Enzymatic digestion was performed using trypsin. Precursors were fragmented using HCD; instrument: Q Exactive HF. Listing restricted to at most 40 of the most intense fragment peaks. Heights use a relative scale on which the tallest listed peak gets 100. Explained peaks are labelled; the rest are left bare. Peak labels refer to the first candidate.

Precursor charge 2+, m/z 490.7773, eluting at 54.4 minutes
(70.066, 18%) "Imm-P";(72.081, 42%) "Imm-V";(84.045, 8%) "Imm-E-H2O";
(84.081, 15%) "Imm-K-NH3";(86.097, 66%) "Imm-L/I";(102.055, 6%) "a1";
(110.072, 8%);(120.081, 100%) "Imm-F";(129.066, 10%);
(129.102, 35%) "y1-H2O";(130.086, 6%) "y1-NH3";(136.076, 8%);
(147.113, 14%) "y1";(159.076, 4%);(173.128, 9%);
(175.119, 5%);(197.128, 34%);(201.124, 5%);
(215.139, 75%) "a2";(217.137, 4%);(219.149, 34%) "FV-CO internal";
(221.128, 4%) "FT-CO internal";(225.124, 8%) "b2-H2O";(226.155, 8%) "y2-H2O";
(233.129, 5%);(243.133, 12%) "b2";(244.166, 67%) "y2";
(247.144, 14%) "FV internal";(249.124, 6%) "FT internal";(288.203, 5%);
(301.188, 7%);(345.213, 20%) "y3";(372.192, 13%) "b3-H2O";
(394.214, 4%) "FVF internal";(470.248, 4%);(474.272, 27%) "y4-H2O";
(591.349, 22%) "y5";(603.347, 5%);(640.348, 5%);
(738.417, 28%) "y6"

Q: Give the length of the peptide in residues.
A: The peptide is 8 residues long.

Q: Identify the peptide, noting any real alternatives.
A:
1. EIFVFTPK (firm, 99%)

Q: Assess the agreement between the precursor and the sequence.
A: The m/z calculates to 490.7762, so the error is +2.2 ppm.